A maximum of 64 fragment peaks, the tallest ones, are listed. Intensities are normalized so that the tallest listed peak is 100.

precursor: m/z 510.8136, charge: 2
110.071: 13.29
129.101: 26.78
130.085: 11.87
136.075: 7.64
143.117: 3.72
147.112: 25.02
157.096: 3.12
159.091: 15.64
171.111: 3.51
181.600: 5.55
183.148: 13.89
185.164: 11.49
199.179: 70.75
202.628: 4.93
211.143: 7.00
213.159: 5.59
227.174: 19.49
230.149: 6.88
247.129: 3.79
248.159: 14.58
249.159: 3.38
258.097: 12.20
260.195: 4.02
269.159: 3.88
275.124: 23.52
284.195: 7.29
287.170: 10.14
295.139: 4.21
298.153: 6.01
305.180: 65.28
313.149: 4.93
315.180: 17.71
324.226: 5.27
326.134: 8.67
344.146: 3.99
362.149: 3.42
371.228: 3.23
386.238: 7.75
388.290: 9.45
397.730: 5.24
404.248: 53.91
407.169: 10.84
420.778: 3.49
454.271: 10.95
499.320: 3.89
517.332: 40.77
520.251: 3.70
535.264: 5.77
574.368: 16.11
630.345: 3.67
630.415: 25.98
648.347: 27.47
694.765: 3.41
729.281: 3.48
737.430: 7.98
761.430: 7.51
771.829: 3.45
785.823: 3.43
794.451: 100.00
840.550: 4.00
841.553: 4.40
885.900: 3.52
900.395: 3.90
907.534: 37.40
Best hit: ILGYWKIK (prob. 99%)
Theoretical neutral mass: 1019.6168 Da
Mass error: -4.1 ppm
Backbone bonds with an ion: 7 of 7
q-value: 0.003
Specificity: one end was not made by the enzyme
Residues whose order the peaks leave open: none
Peak labels:
ion	m/z
y1-18	129.101
y1-17	130.085
immonium Y	136.075
internal LG-28	143.117
y1	147.112
immonium W	159.091
internal LG	171.111
a2	199.179
b2	227.174
y2	260.195
b3	284.195
internal WK	315.180
y3	388.290
y6^2	397.730
internal GYW	407.169
y7^2	454.271
internal LGYW	520.251
internal GYWK	535.264
y4	574.368
y5	737.430
b6	761.430
y6	794.451
y7	907.534

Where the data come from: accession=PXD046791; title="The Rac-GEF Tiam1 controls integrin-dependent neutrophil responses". Origin (species): Mus musculus. Recorded for this sample: material: neutrophils; treatment: fMLP; bait GST-Rac1-G15A; extract: GST-Rac1-G15A pull-down, high-pH reversed-phase fractions. Peptides were produced with trypsin as the protease. The spectra come from Orbitrap Fusion Lumos, and fragmentation was by HCD.